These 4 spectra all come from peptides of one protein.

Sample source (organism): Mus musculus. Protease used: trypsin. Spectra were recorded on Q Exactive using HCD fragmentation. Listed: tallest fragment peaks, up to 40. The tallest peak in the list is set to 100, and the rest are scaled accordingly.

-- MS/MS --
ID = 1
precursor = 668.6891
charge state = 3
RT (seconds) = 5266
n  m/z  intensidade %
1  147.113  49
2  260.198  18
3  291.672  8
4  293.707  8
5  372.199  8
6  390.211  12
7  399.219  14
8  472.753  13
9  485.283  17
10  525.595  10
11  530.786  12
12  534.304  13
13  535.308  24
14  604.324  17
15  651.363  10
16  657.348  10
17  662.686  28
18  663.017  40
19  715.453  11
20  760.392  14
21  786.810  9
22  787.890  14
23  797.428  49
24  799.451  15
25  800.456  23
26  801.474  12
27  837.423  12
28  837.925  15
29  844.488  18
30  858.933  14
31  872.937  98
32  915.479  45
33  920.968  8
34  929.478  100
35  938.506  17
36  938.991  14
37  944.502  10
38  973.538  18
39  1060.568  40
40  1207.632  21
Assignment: GASRIPSQFSEEERVAIK
ID confidence: secure, 99%
Not ruled out: nothing close
Explained peaks: 147.113 = y1, 260.198 = y2, 291.672 = b6 2+, 293.707 = y5 2+, 372.199 = b4, 390.211 = b8-H2O 2+, 399.219 = b8 2+, 472.753 = b9 2+, 485.283 = b5, 530.786 = y9 2+, 604.324 = y10 2+, 651.363 = b7-H2O, 662.686 = precursor-H2O 3+, 663.017 = precursor-NH3 3+, 715.453 = y6, 760.392 = y13 2+, 787.890 = b14 2+, 797.428 = b8, 837.423 = b15 2+, 837.925 = b15 2+ iso1, 844.488 = y7, 872.937 = b16 2+, 920.968 = b17-NH3 2+, 929.478 = b17 2+, 938.506 = y16 2+, 944.502 = b9, 973.538 = y8, 1060.568 = y9, 1207.632 = y10

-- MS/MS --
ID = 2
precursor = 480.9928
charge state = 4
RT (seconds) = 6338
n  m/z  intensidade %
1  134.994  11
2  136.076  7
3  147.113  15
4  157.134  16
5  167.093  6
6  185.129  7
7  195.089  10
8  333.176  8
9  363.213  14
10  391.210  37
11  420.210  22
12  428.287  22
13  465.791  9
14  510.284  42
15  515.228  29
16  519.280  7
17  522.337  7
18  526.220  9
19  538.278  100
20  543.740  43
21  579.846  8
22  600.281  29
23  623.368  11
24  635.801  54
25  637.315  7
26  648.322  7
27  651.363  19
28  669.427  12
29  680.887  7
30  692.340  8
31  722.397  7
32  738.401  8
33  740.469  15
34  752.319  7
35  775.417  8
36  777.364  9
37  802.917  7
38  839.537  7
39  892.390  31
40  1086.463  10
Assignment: RSFFIALGHDEEVSGEK
ID confidence: secure, 99%
Not ruled out: nothing close
Explained peaks: 147.113 = y1, 157.134 = internal IA-CO, 167.093 = y3 2+, 185.129 = internal IA, 195.089 = internal GH, 333.176 = y3, 363.213 = a3, 391.210 = b3, 420.210 = y4, 510.284 = a4, 515.228 = y9 2+, 519.280 = y5, 538.278 = b4, 543.740 = y10 2+, 600.281 = y11 2+, 623.368 = a5, 635.801 = y12 2+, 637.315 = b11 2+, 648.322 = y6, 651.363 = b5, 692.340 = y13 2+, 722.397 = b6, 777.364 = y7, 892.390 = y8, 1086.463 = y10
Probably mixed in: GDVTTQVALQPALK [z=3] - 428.287 = y4, 669.427 = y6, 740.469 = y7, 839.537 = y8

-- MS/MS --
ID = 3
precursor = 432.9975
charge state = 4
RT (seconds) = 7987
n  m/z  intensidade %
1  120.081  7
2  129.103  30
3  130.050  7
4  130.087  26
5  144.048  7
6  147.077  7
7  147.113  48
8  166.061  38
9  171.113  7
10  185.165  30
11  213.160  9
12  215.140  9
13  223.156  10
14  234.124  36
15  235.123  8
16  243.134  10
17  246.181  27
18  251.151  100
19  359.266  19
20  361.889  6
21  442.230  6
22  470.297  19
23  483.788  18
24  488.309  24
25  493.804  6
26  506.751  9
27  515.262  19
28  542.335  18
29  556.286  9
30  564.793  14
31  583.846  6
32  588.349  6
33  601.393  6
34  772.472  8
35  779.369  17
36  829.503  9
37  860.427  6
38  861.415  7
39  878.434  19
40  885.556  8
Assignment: IHPSQTVHEVLELVK
ID confidence: secure, 99%
Not ruled out: nothing close
Explained peaks: 129.103 = y1-H2O, 130.087 = y1-NH3, 147.113 = y1, 185.165 = internal VL-CO, 213.160 = internal VL, 215.140 = internal LE-CO, 223.156 = a2, 243.134 = internal LE, 246.181 = y2, 251.151 = b2, 359.266 = y3, 442.230 = b8-NH3 2+, 470.297 = y4-H2O, 483.788 = y8 2+, 488.309 = y4, 506.751 = b9-NH3 2+, 515.262 = b9 2+, 556.286 = b10-NH3 2+, 564.793 = b10 2+, 583.846 = y10 2+, 601.393 = y5, 829.503 = y7

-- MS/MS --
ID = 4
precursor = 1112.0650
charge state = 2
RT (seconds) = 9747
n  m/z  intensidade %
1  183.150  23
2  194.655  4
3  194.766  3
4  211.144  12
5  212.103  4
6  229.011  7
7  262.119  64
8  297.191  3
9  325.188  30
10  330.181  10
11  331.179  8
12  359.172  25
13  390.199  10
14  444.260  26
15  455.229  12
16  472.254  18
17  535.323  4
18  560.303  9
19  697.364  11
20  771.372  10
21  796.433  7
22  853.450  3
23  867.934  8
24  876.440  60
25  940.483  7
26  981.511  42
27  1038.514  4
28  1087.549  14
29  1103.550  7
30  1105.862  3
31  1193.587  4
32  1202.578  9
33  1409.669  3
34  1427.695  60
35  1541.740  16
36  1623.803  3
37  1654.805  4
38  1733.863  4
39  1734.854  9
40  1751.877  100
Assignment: FNPLPLNPQDFSGVHGINEK
ID confidence: secure, 99%
Not ruled out: nothing close
Explained peaks: 183.150 = internal PL-CO, 211.144 = internal PL, 212.103 = internal NP, 262.119 = b2, 325.188 = internal NPL, 331.179 = a3, 359.172 = b3, 390.199 = y3, 444.260 = a4, 455.229 = b4-NH3, 472.254 = b4, 535.323 = internal PLPLN, 560.303 = y5, 697.364 = y6, 771.372 = y14 2+, 796.433 = b7, 853.450 = y8, 867.934 = y16-NH3 2+, 876.440 = y16 2+, 940.483 = y9, 981.511 = y18 2+, 1038.514 = y19 2+, 1087.549 = y10, 1103.550 = precursor-NH3 2+, 1202.578 = y11, 1409.669 = b13-H2O, 1427.695 = b13, 1541.740 = y14, 1654.805 = y15, 1733.863 = y16-H2O, 1734.854 = y16-NH3, 1751.877 = y16

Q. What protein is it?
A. N-fatty-acyl-amino acid synthase/hydrolase PM20D1 (Pm20d1, Q8C165).

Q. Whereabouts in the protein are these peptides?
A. GASRIPSQFSEEERVAIK (35-52), RSFFIALGHDEEVSGEK (181-197), IHPSQTVHEVLELVK (365-379), FNPLPLNPQDFSGVHGINEK (451-470).

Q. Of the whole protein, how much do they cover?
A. The peptides include 70 of the 503 residues of the protein (14%).